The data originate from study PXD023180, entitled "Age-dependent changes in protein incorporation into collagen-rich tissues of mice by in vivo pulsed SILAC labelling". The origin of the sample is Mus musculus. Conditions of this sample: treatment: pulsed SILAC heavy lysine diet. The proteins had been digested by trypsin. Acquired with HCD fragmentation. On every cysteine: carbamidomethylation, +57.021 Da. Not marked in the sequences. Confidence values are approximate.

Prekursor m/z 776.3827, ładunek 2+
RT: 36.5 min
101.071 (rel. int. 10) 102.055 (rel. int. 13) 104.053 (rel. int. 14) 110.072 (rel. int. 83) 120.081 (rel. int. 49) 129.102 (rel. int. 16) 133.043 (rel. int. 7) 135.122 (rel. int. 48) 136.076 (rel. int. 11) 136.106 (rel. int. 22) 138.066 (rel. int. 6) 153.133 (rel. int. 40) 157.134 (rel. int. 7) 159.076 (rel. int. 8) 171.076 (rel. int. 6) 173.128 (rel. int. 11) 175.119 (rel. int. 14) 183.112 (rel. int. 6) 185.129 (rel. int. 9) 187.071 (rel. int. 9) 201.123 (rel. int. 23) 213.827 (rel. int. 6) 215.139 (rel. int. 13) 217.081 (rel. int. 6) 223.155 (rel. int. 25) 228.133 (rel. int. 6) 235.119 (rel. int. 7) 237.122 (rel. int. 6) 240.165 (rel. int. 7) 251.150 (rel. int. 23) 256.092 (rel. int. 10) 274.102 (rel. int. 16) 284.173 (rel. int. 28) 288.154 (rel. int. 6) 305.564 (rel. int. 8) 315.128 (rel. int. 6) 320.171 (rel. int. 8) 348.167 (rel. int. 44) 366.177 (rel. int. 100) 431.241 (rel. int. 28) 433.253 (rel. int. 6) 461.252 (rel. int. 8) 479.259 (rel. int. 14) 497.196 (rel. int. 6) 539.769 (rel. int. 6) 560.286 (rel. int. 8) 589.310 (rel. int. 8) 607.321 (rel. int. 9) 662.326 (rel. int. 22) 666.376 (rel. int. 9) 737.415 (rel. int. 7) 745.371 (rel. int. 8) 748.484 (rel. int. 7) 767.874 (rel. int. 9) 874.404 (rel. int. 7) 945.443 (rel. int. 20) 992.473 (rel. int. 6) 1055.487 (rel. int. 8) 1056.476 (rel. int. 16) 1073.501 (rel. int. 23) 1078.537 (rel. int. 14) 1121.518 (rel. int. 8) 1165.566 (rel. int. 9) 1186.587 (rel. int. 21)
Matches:
  EVHIQAENAEFMK(+6.02), 99%
PTMs: a heavy SILAC label on K13 | Error: +0.9 ppm | Share of listed intensity explained: 74% | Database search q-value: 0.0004 | Order taken from the database: E1-V2, N8-A9
Annotation: 366.177 -> b(3) | 110.072 -> H immonium | 120.081 -> F immonium | 135.122 -> y(1)-H2O | 348.167 -> b(3)-H2O | 153.133 -> y(1) | 431.241 -> y(3) | 284.173 -> y(2) | 223.155 -> int HI-CO | 251.150 -> int HI | 201.123 -> a(2) | 1073.501 -> y(9) | 662.326 -> y(11)^2 | 136.106 -> y(1)-NH3 | 1186.587 -> y(10) | 945.443 -> y(8) | 1056.476 -> y(9)-NH3 | 479.259 -> b(4) | 104.053 -> M immonium | 102.055 -> a(1) | 101.071 -> Q immonium | 607.321 -> b(5) | 767.874 -> precursor-NH3^2 | 560.286 -> y(4) | 1055.487 -> y(9)-H2O | 1121.518 -> b(10) | 589.310 -> b(5)-H2O | 461.252 -> b(4)-H2O | 745.371 -> y(6) | 874.404 -> y(7) | 315.128 -> int AEN | 992.473 -> b(9)